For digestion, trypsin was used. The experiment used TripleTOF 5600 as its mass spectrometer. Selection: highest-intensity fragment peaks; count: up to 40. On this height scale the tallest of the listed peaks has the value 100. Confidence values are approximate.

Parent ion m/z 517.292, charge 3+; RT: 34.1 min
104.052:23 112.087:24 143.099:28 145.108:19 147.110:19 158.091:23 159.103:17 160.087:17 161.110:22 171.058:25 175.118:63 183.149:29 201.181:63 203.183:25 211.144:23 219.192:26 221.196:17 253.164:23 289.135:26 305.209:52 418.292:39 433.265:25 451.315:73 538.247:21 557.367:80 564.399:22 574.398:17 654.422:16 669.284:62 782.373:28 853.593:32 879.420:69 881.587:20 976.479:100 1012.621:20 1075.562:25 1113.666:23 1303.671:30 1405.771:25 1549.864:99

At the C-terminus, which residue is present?
Arginine [R].

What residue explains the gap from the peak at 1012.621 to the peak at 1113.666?
Gap of 101.045 observed, consistent with residue mass 101.048 for threonine (T).

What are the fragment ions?
175.118 (y1 +R); 538.247 (y4 +TMM); 669.284 (y5 +M); 782.373 (y6 +I); 879.420 (y7 +P); 976.479 (y8 +P); 418.292 (b1 +[iTRAQ8plex]-L); 574.398 (b2 +R); 881.587 (b5 +PPI); 1012.621 (b6 +M); 1113.666 (b7 +T); 158.091 (y1-NH3); 289.135 (y2-NH3); 557.367 (b2-NH3); 654.422 (b3-NH3); 853.593 (a5); 1549.864 (parent); 183.149 (PI-CO internal); 211.144 (PI internal); 104.052 (Imm-M); 112.087 (Imm-R-NH3); 305.209 (intact tag)

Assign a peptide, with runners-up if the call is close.
[iTRAQ8plex]-LRPPIMTMMR
Chance of being right: 0.99